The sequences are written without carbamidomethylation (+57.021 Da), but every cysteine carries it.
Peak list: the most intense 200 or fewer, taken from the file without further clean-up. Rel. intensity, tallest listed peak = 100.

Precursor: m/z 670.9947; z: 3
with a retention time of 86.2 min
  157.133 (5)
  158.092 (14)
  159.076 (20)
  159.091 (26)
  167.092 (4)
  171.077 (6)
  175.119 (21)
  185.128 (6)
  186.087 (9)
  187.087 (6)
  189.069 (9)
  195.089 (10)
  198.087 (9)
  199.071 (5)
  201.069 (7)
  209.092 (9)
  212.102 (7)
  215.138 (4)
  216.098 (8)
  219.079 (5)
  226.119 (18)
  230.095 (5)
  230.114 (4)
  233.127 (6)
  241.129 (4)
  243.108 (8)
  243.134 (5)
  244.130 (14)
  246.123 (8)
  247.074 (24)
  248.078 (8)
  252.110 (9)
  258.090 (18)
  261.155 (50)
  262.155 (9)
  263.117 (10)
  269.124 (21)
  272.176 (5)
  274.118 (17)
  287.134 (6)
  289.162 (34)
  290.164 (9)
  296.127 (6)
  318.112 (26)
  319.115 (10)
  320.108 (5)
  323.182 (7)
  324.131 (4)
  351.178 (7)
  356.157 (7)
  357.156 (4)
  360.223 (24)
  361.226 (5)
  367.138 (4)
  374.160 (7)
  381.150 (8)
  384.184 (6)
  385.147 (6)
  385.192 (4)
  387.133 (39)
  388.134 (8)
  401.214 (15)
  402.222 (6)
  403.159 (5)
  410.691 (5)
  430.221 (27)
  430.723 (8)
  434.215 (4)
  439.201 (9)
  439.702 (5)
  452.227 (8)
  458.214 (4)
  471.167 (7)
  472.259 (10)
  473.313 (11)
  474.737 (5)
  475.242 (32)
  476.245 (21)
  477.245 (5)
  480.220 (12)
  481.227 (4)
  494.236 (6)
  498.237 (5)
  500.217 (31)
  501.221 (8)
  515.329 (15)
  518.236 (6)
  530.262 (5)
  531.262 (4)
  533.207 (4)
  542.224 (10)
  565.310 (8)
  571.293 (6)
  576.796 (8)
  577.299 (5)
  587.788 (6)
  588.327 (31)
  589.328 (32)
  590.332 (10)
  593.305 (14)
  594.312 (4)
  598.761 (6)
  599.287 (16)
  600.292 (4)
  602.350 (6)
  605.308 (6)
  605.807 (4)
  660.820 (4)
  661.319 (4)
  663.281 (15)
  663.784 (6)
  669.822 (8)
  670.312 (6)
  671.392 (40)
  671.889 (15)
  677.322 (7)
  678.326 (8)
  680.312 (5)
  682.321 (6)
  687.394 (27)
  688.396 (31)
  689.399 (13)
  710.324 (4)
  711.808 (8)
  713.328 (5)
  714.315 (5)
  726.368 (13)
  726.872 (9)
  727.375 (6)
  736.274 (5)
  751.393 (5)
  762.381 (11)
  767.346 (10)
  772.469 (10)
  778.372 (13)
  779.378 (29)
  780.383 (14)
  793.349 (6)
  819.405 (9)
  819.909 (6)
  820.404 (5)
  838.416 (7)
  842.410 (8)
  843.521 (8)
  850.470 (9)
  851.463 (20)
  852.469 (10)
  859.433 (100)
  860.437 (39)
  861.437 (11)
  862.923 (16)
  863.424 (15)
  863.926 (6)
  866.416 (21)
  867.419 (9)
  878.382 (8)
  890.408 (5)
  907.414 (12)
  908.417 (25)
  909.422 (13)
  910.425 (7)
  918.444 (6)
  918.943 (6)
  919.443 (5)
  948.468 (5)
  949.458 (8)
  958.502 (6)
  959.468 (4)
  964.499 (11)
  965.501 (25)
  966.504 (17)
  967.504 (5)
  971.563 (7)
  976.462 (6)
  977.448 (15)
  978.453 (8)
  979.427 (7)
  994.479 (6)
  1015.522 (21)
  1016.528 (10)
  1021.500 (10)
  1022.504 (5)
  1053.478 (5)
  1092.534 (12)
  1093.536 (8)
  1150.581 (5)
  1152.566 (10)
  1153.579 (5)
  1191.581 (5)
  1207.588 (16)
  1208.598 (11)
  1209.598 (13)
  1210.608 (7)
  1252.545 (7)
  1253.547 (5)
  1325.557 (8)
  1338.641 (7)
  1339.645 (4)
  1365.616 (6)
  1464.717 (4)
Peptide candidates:
  GTQSWLEGHGVPCEIVNK (very strong)
PTMs: only the fixed ones
Molecular formula: C87H135N25O28S
Monoisotopic mass: 2009.9629 Da
Share of listed intensity explained: 35%
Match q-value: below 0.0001
From protein: Carbamoyl phosphate synthase large chain (carB, Q5LUX9)
Order not shown by the fragments: G1-T2, N17-K18
Peak annotations: 261.155 [y2] | 360.223 [y3] | 473.313 [y4] | 602.350 [y5] | 762.381 [y6] | 859.433 [y7] | 430.221 [y7(2+)] | 958.502 [y8] | 1015.522 [y9] | 576.796 [y10(2+)] | 1209.598 [y11] | 605.308 [y11(2+)] | 1338.641 [y12] | 726.368 [y13(2+)] | 819.405 [y14(2+)] | 862.923 [y15(2+)] | 159.076 [b2] | 287.134 [b3] | 1053.478 [b10] | 244.130 [y2-NH3] | 842.410 [y7-NH3] | 1191.581 [y11-H2O] | 660.820 [y12-H2O(2+)] | 661.319 [y12-NH3(2+)] | 918.444 [y16-NH3(2+)] | 269.124 [b3-H2O] | 356.157 [b4-H2O] | 979.427 [b9-NH3] | 518.236 [b10-H2O(2+)] | 252.110 [int(GHG)] | 324.131 [int(EGH)] | 351.178 [int(GHGV)] | 357.156 [int(VPC)] | 381.150 [int(EGHG)] | 387.133 [int(PCE)] | 500.217 [int(PCEI)] | 599.287 [int(PCEIV)] | 713.328 [int(PCEIVN)] | 159.091 [imm. W] | 361.226 [y3 13C] | 388.134 [int(PCE) 13C] | 430.723 [y7(2+) 13C] | 501.221 [int(PCEI) 13C] | 577.299 [y10(2+) 13C] | 600.292 [int(PCEIV) 13C] | 605.807 [y11(2+) 13C] | 726.872 [y13(2+) 13C] | 727.375 [y13(2+) 13C2] | 819.909 [y14(2+) 13C] | 820.404 [y14(2+) 13C2] | 860.437 [y7 13C] | 861.437 [y7 13C2] | 863.424 [y15(2+) 13C] | 863.926 [y15(2+) 13C2] | 918.943 [y16-NH3(2+) 13C] | 919.443 [y16-NH3(2+) 13C2] | 1016.528 [y9 13C] | 1210.608 [y11 13C] | 1339.645 [y12 13C]

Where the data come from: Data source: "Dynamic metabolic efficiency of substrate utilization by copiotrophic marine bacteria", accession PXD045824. The study's record names Alteromonas macleodii and Ruegeria pomeroyi DSS-3. Recorded for this sample: strain: DSS-3; material: cells; medium: glucose + acetate. Enzyme: trypsin. MS used: Orbitrap Fusion.